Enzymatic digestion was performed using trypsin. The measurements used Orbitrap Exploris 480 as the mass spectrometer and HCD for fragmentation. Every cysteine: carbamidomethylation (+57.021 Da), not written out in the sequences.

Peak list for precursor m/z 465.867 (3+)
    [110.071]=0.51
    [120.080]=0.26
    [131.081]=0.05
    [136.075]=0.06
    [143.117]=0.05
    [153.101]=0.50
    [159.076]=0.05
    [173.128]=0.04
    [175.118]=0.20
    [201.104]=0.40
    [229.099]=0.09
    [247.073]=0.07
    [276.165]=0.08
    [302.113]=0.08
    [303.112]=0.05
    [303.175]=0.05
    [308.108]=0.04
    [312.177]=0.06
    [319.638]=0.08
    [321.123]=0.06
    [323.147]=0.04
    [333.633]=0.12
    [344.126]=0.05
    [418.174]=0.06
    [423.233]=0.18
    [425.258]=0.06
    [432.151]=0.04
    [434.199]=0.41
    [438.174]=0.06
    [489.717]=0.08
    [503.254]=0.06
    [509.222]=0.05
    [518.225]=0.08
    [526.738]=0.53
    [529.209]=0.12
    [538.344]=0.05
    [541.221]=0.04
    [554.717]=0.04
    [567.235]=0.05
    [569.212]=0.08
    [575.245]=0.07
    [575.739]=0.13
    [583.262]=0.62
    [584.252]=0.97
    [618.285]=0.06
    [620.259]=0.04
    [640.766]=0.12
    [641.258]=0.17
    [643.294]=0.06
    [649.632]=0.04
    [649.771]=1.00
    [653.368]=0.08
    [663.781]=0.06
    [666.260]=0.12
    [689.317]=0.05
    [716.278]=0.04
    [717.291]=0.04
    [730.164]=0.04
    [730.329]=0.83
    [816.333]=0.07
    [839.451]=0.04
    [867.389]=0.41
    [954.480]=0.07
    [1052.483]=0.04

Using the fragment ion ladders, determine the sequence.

From precursor m/z 465.867 and charge 3+, the neutral mass comes to 1394.579 Da.

In the y series, reading runs from the C-terminus and begins at water plus a proton (19.018):
y1 175.118: +156.100 = R
y2 276.165: +101.047 = T
y3 423.233: +147.068 = F
y4 583.262: +160.029 = C(+57.02)
y5 730.329: +147.067 = F
y6 867.389: +137.060 = H
Remainder from the last y ion to MH+: 528.20 = an unassigned stretch

Start at 1.007 (a proton) and follow the b series from the N-terminus:
b2 229.099: +228.092 = possibly D + L/I, or E + V, or M + P, or N + N (order not shown)
b3 344.126: +115.027 = D
b5 529.209: +185.083 = possibly A + N, or G + Q (order not shown)
b6 666.260: +137.051 = H

Sequence with mass gaps: [228.092 Da]D[185.083 Da]HFCFTR.

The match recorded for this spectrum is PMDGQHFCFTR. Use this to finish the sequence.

228.092: PM, 228.093 by calculation
185.083: GQ, 185.080 by calculation
Total: 1394.586 Da calculated, 1394.579 Da from the precursor.

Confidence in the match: 0.99
Peak assignments:
* 110.071 = H immonium
* 120.080 = F immonium
* 175.118 = y(1)
* 201.104 = a(2)
* 229.099 = b(2)
* 247.073 = internal MD
* 276.165 = y(2)
* 323.147 = internal GQH
* 333.633 = b(6)^2+
* 344.126 = b(3)
* 423.233 = y(3)
* 432.151 = internal MDGQ
* 434.199 = y(6)^2+
* 438.174 = internal DGQH
* 489.717 = y(7)-NH3^2+
* 518.225 = y(8)-NH3^2+
* 526.738 = y(8)^2+
* 529.209 = b(5)
* 575.245 = y(9)-H2O^2+
* 575.739 = y(9)-NH3^2+
* 583.262 = y(4)
* 584.252 = y(9)^2+
* 640.766 = y(10)-H2O^2+
* 641.258 = y(10)-NH3^2+
* 649.771 = y(10)^2+
* 666.260 = b(6)
* 730.329 = y(5)
* 867.389 = y(6)